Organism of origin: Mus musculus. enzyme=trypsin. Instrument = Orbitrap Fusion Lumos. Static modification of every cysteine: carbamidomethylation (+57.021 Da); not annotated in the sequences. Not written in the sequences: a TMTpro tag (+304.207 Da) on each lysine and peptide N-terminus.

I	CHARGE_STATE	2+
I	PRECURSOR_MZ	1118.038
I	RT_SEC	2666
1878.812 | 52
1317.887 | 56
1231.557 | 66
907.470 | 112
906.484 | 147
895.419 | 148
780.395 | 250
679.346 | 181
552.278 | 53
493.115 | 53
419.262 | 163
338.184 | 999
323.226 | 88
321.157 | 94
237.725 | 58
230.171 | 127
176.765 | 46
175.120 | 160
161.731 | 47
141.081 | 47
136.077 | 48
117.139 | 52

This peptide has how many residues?
Residue count: 16.

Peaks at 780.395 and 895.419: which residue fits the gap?
Gap of 115.024 observed, consistent with residue mass 115.027 for aspartate (D).

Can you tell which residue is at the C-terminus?
R, that is, arginine.

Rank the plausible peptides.
NMELNVYGDDVEVDYR
Probability correct: 99%
Close rivals: n/a

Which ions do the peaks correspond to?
{"immonium Y": 136.077, "y1": 175.120, "y2-17": 321.157, "y2": 338.184, "b1": 419.262, "y4": 552.278, "b3": 679.346, "y6": 780.395, "y7": 895.419, "b5": 906.484}

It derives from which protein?
GPI-anchor transamidase (Pigk, Q9CXY9), residues 107 to 122.

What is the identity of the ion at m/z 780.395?
The ion at m/z 780.395 is y6, corresponding to the last 6 residues (VEVDYR), charge 1+.